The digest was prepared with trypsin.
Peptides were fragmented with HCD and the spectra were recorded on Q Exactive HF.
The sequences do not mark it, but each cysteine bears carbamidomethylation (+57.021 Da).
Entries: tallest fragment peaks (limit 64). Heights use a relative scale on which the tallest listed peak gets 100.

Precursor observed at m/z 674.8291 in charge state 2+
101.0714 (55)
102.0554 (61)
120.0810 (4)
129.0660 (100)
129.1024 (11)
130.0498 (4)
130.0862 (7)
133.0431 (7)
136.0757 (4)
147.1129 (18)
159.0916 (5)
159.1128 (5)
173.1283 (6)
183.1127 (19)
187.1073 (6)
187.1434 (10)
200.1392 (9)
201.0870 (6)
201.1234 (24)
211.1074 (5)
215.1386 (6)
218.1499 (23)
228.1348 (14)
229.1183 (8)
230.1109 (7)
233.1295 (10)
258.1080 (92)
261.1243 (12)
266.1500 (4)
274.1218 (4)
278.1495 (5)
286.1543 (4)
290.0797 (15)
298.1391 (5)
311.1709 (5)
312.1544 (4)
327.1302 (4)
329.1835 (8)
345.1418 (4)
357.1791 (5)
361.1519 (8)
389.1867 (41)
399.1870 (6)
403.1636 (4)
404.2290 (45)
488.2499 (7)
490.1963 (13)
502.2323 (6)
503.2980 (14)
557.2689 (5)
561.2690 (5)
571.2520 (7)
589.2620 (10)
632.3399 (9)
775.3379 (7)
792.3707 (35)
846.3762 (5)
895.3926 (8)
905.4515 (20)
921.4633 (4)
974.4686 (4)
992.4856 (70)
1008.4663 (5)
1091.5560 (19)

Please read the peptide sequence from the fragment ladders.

The 2+ precursor ion, m/z 674.8291, has neutral mass 1347.644 Da.

y ions, from the C-terminus, starting at water plus a proton (19.018):
y1 147.1129: +128.0951 = K
y2 218.1499: +71.0370 = A
y3 404.2290: +186.0791 = W
y4 503.2980: +99.0690 = V
y5 632.3399: +129.0419 = E
y6 792.3707: +160.0308 = C(+57.02)
y7 905.4515: +113.0808 = L/I
y8 992.4856: +87.0341 = S
y9 1091.5560: +99.0704 = V
What remains between the final y ion and the whole peptide (MH+)? 257.09 = possibly C(+57.02) + P, or E + Q

b ions read from the N-terminal end; the starting point is a proton (1.007):
b ion 129.0660: +128.0587 = possibly Q, or A + G
b ion 258.1080: +129.0420 = E
b ion 357.1791: +99.0711 = V

From these steps alone: [gap 128.0587]EVSLCEVWAK. I and L are not distinguished.

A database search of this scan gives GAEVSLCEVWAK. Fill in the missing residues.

GA weighs 128.059, for the gap of 128.0587.
Peptide mass: 1347.649 Da (calculated).

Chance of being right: 99%
Peak assignments: [(101.0714, "a2"), (102.0554, "imm(E)"), (129.0660, "b2"), (129.1024, "y1-H2O"), (130.0862, "y1-NH3"), (133.0431, "imm(C(cam))"), (147.1129, "y1"), (159.0916, "imm(W)"), (159.1128, "internal-VS-CO"), (187.1073, "internal-VS"), (200.1392, "y2-H2O"), (201.0870, "internal-AE"), (201.1234, "y2-NH3"), (211.1074, "internal-EV-H2O"), (218.1499, "y2"), (229.1183, "internal-EV"), (230.1109, "a3"), (258.1080, "b3"), (274.1218, "internal-LC"), (286.1543, "internal-VW"), (290.0797, "internal-CE"), (329.1835, "a4"), (357.1791, "b4"), (361.1519, "internal-SLC"), (403.1636, "internal-LCE"), (404.2290, "y3"), (490.1963, "internal-SLCE"), (502.2323, "internal-LCEV"), (503.2980, "y4"), (632.3399, "y5"), (775.3379, "y6-NH3"), (792.3707, "y6"), (905.4515, "y7"), (974.4686, "y8-H2O"), (992.4856, "y8"), (1091.5560, "y9")]